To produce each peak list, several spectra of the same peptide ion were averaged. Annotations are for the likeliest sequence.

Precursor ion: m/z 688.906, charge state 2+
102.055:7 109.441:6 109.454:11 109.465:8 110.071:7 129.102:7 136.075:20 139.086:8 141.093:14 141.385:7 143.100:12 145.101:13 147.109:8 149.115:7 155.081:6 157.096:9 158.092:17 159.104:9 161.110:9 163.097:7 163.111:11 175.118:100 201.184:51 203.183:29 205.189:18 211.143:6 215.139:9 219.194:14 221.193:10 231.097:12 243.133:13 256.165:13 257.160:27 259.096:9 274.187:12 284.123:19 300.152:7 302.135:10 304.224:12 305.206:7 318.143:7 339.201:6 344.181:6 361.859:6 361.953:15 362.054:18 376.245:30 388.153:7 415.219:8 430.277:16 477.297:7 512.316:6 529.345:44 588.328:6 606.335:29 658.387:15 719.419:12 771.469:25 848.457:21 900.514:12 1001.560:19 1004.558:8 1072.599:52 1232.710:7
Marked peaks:
102.055 → imm. E
129.102 → internal VG-CO
157.096 → internal VG
158.092 → y1-NH3
175.118 → y1
215.139 → internal EI-CO
231.097 → internal TE
243.133 → internal EI
256.165 → internal VGV
257.160 → y2-NH3
274.187 → y2
344.181 → internal TEI
376.245 → b1
430.277 → y4
477.297 → b2
512.316 → y5-NH3
529.345 → y5
588.328 → b3-H2O
606.335 → b3
658.387 → y6
719.419 → b4
771.469 → y7
848.457 → b5
900.514 → y8
1001.560 → y9
1004.558 → b7
Proposed peptides: {"(itraq8)-ATEIEVGVVR": "99%"}
Modifications: an iTRAQ 8-plex tag on the N-terminus
Formula: C53[13C]7H105N16[15N]O19
Calculated monoisotopic mass: 1375.7978 Da
Intensity explained: 50%

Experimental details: Species sampled: Arabidopsis thaliana. Fragmentation mode: HCD.